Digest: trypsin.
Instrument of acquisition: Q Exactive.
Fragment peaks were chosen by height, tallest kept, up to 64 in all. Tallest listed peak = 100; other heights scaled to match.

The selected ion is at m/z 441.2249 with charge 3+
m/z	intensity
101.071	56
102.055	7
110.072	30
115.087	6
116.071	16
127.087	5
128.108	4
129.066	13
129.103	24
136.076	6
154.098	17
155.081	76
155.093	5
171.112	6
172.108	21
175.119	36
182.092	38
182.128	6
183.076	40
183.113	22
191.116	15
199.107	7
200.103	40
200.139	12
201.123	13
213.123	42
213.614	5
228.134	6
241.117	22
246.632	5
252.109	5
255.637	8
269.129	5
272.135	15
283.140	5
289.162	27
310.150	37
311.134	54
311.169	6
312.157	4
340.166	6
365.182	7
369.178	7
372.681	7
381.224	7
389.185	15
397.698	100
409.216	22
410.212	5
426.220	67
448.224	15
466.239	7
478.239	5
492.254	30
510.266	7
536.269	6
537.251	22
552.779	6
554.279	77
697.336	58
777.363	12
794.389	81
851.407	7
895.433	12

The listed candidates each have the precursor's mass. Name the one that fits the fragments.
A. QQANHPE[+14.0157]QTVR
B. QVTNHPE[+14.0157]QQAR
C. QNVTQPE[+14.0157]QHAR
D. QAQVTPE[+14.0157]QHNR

D, peptide QAQVTPE[+14.0157]QHNR. Ion matches (b and y): 1 for A, 2 for B, 1 for C and 11 for D.

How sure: probable
Peak identities:
175.119	y1
289.162	y2
426.220	y3
213.614	y3^2+
554.279	y4
697.336	y5
794.389	y6
397.698	y6^2+
895.433	y7
448.224	y7^2+
200.103	b2
272.135	y2-NH3
536.269	y4-H2O
537.251	y4-NH3
269.129	y4-NH3^2+
340.166	y5-H2O^2+
777.363	y6-NH3
389.185	y6-NH3^2+
552.779	y9-H2O^2+
182.092	b2-H2O
183.076	b2-NH3
310.150	b3-H2O
311.134	b3-NH3
409.216	b4-H2O
510.266	b5-H2O
101.071	a1
172.108	a2
171.112	internal TP-CO
183.113	internal VT-H2O
199.107	internal TP
200.139	internal QV-CO
201.123	internal VT
213.123	internal PE[+14.0157]-CO
228.134	internal QV
241.117	internal PE[+14.0157]
252.109	internal HN
369.178	internal PE[+14.0157]Q
110.072	Imm-H